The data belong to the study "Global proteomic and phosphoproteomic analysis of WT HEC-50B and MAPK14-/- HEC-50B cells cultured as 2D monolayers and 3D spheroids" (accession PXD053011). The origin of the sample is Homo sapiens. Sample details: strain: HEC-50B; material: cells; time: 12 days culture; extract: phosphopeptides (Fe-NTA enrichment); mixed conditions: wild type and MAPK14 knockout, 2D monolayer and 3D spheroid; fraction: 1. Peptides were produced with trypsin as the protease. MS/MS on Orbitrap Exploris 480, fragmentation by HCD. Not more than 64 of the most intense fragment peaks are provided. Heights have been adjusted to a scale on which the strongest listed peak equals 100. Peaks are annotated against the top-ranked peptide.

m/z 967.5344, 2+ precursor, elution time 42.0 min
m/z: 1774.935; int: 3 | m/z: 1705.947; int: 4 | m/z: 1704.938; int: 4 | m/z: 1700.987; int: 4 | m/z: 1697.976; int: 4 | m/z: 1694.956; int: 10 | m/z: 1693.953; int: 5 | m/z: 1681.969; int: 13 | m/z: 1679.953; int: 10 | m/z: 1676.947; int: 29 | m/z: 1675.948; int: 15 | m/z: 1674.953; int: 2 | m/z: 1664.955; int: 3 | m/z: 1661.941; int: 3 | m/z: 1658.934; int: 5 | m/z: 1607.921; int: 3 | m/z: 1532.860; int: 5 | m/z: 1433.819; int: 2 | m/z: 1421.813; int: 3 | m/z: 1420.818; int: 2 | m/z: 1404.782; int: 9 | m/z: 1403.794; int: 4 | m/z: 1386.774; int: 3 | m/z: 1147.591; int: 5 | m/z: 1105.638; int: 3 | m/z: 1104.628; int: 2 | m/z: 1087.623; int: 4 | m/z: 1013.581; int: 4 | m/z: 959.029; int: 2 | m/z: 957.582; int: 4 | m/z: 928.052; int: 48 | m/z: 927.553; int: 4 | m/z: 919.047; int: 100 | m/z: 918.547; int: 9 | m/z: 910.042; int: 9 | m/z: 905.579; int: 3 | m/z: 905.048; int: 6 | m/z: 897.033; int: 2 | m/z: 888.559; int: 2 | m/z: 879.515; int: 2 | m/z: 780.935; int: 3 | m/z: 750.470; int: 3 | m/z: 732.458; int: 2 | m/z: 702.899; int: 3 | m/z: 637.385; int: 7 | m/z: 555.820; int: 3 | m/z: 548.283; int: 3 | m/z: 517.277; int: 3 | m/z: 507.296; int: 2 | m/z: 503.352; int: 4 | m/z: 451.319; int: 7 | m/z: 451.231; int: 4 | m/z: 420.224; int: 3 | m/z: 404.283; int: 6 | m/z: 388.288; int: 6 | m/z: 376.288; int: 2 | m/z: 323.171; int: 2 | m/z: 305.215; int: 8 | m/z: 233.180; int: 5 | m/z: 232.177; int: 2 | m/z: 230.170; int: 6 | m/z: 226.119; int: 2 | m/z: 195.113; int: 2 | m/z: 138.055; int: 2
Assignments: 451.319 is y1 +K[+304.2071] | 637.385 is y3 +GE | 750.470 is y4 +I | 879.515 is y5 +E | 404.283 is b1 +[+304.2071]-V | 503.352 is b2 +V | 732.458 is b4 +TQ | 888.559 is b5 +R | 1104.628 is y7-H3PO4 | 957.582 is b6-H3PO4 | 376.288 is a1 | 918.547 is parent-H3PO4++ | 959.029 is parent-NH3++ | 305.215 is intact tag
Sequences that fit: {"[+304.2071]-VVTQRS[+79.9663]EIGEK[+304.2071]": "high, 90%"}
Monoisotopic mass: 1933.0531 Da
Precursor error: +0.6 ppm
Explained intensity: 14%
Backbone bonds with an ion: 8 of 10
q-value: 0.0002
Source protein: Centrosomal protein of 170 kDa (CEP170, Q5SW79)
Location: 662-672
Order not fixed by the main ion series: T3-Q4, G9-E10